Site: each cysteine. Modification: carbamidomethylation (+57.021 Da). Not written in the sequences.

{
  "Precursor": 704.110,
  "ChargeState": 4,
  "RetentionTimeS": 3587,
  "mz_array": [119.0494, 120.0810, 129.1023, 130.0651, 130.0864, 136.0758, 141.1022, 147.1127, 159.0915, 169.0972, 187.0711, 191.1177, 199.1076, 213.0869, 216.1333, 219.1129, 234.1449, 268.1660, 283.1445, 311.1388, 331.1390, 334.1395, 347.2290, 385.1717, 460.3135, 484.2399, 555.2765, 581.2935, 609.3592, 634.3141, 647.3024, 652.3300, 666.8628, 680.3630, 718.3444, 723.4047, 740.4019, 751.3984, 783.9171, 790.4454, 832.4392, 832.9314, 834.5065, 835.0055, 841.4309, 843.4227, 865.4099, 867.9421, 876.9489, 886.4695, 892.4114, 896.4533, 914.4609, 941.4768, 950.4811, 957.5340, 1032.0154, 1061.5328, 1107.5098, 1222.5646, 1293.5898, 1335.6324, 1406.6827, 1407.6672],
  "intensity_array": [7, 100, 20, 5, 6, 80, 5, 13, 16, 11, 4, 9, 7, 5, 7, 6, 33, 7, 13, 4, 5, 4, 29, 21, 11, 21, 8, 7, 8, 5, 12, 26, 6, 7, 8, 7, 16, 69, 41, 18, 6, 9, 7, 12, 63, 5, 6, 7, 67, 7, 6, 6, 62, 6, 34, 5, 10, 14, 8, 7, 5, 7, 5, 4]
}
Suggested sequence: APVPTGEVYFADSFDRGTLSGWILSK (0.98)
Mods: none | Calculated monoisotopic mass: 2812.4072 Da | Backbone bonds with an ion: 16 of 25 | Taxon: Homo sapiens | Order taken from the database: A1-P2, P4-E7, R16-L19, S20-W22
Marked peaks: immonium F (120.0810) | y1-H2O (129.1023) | y1-NH3 (130.0864) | immonium Y (136.0758) | a2 (141.1022) | y1 (147.1127) | immonium W (159.0915) | b2 (169.0972) | int(GE) (187.0711) | int(FA-CO) (191.1177) | int(PT) (199.1076) | y2-H2O (216.1333) | int(FA) (219.1129) | y2 (234.1449) | b3 (268.1660) | int(YF-CO) (283.1445) | int(YF) (311.1388) | int(SGW) (331.1390) | int(FAD) (334.1395) | y3 (347.2290) | int(PTGE) (385.1717) | y4 (460.3135) | int(PTGEV) (484.2399) | int(PVPTGE) (581.2935) | y11++ (609.3592) | b7-H2O (634.3141) | int(PTGEVY) (647.3024) | b7 (652.3300) | y12++ (666.8628) | a8 (723.4047) | y13++ (740.4019) | b8 (751.3984) | y14++ (783.9171) | y7 (790.4454) | y15++ (841.4309) | y16-H2O++ (867.9421) | y16++ (876.9489) | a9 (886.4695) | b9-H2O (896.4533) | b9 (914.4609) | y17-H2O++ (941.4768) | y17++ (950.4811) | y18++ (1032.0154) | b10 (1061.5328)

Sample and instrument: organism=Homo sapiens. Enzyme: trypsin. Fragment ions were generated by HCD.